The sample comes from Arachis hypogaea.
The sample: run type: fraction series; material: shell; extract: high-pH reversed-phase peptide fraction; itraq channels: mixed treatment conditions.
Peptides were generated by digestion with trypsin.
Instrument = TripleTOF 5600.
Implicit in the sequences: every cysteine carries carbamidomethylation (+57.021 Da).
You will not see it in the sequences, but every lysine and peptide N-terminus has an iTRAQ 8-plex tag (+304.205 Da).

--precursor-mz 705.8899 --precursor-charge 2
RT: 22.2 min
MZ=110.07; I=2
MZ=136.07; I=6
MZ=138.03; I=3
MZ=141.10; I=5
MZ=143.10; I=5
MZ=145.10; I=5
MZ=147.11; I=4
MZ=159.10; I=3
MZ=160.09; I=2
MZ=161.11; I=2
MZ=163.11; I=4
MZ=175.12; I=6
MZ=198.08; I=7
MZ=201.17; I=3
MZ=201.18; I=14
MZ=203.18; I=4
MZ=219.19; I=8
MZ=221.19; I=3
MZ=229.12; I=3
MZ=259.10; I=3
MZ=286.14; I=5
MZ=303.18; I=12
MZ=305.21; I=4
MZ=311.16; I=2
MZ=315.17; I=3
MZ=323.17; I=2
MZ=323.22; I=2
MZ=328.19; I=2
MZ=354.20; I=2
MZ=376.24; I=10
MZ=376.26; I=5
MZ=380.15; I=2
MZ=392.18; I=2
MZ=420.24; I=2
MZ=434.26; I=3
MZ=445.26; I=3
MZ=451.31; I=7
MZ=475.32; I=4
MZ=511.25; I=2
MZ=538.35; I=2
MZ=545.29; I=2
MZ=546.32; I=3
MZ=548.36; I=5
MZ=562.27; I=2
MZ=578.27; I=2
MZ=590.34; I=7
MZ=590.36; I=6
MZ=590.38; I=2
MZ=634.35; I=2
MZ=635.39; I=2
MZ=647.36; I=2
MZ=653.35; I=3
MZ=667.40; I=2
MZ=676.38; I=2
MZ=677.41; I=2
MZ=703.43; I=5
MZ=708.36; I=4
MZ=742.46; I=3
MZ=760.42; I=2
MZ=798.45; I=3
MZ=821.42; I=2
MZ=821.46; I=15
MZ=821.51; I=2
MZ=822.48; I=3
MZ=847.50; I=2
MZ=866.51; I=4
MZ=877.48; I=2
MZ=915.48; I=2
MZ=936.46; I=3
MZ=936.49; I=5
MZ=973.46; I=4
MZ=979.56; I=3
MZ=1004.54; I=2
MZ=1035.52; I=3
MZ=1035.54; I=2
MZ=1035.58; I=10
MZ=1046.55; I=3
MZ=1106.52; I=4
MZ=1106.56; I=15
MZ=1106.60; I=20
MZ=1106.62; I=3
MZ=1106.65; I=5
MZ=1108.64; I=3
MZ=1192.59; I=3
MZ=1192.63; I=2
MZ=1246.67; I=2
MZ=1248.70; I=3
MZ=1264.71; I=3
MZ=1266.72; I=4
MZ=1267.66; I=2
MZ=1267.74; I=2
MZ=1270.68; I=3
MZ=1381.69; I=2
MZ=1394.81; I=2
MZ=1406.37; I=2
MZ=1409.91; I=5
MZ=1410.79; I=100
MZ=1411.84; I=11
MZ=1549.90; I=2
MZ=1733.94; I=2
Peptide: AVDLYLEQR
Probability: 99%
Calculated mass: 1409.7821 Da | Explained intensity: 37% | Cleavages seen: 8 of 8 | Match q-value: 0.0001 | Observed mass: 1409.765 Da
Fragment matches: y1 (175.12) | y2 (303.18) | intact tag (305.21) | b1 (376.24) | b2 (475.32) | b3 (590.34) | b4 (703.43) | y5 (708.36) | y6 (821.46) | b5 (866.51) | y7 (936.49) | b6 (979.56) | y8 (1035.54) | b7 (1108.64) | p (1410.79)